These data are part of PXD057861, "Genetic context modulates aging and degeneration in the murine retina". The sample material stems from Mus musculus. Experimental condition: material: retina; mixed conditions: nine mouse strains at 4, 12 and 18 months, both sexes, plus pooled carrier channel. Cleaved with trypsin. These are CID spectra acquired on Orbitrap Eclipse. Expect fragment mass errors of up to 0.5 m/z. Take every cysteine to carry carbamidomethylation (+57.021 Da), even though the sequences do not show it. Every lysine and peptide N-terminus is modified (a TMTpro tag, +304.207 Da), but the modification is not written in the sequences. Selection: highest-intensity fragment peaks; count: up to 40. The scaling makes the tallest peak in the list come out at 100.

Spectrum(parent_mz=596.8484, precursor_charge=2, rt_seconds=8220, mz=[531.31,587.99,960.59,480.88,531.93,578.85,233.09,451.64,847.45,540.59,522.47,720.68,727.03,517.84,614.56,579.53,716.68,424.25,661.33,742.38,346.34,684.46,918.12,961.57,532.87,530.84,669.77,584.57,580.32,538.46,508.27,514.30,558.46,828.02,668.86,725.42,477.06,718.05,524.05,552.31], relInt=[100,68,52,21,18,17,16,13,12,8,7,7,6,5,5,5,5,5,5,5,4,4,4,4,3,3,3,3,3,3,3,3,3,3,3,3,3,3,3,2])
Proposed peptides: {"INEWLTL": 0.90}
Formula: C50[13C]7H90N10[15N]2O15; Mass error: -0.1 ppm; Share of listed intensity explained: 35%; Bond coverage: 2 of 6; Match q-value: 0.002; Taxon: Mus musculus; Observed mass: 1191.682 Da; Termini: one end was not made by the enzyme; Order not fixed by the main ion series: I1-W4, T6-L7
Labelled peaks: 233.09 y2, 346.34 y3, 587.99 precursor-H2O++, 847.45 b4, 960.59 b5, 961.57 b5 iso1